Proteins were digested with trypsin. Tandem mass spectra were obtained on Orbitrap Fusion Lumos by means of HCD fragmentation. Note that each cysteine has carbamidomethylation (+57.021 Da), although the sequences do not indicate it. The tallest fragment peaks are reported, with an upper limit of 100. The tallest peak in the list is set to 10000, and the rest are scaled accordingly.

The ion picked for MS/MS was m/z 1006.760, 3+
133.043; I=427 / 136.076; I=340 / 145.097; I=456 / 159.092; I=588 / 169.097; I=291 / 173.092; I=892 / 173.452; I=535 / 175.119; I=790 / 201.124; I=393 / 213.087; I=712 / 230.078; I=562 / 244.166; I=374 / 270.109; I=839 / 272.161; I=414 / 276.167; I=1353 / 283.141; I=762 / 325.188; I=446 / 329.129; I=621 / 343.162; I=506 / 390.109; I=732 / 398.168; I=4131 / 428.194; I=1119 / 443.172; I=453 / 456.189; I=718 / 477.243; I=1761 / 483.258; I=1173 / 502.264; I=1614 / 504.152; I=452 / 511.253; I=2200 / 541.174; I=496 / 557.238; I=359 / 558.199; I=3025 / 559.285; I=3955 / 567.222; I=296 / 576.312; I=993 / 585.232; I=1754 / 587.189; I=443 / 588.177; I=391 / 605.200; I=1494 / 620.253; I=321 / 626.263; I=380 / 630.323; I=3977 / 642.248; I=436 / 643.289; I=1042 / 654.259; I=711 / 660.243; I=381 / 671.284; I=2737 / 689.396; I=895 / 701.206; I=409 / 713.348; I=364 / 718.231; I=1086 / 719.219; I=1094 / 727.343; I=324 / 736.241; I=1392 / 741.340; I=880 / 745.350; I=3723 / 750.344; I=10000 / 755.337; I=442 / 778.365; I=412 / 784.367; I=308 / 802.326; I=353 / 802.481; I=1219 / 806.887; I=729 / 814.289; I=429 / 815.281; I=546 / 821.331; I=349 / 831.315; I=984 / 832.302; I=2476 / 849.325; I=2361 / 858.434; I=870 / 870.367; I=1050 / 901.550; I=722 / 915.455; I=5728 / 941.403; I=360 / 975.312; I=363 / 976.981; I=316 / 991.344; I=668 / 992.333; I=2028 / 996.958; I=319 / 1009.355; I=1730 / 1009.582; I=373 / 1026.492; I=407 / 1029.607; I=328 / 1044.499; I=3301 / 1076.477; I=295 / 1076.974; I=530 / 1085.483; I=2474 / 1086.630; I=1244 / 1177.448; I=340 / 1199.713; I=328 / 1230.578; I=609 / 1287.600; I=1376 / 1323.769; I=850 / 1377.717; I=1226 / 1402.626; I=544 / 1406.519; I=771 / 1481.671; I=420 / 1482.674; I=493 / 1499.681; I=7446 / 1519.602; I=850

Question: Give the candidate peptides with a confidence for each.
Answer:
1. NDCNTMICPANDIPDGWEGLDAGPETR: firm, 99%

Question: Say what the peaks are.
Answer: y14++ 750.344 | y14 1499.681 | y9 915.455 | int(PAND) 398.168 | y6 630.323 | y5 559.285 | y7 745.350 | y10 1044.499 | b7-NH3 832.302 | y20++ 1085.483 | b7 849.325 | int(PANDI) 511.253 | b8-NH3 992.333 | int(PDGWE) 585.232 | b8 1009.355 | y4 502.264 | b5 605.200 | b6 736.241 | y12 1287.600 | y2 276.167 | b6-NH3 719.219 | b6-H2O 718.231 | b7-H2O 831.315 | y14-H2O++ 741.340 | y8 858.434 | b13 1519.602 | int(PDG) 270.109 | y1 175.119 | b12 1406.519 | int(PAN) 283.141 | b3 390.109 | y15++ 806.887 | int(PDGW) 456.189 | int(PD) 213.087 | b8-H2O 991.344 | int(CPA) 329.129 | y11 1230.578 | immonium W 159.092 | b2 230.078 | y13 1402.626 | y20-NH3++ 1076.974 | int(NDI) 343.162 | y14-H2O isotope 1482.674 | int(CPAN) 443.172 | b4 504.152 | b5-H2O 587.189 | immonium C(cam) 133.043 | y14-H2O 1481.671 | y10-H2O 1026.492 | b5-NH3 588.177 | a7 821.331 | b10 1177.448 | y7-H2O 727.343 | y19-NH3++ 996.958 | y20-H2O++ 1076.477 | int(PA) 169.097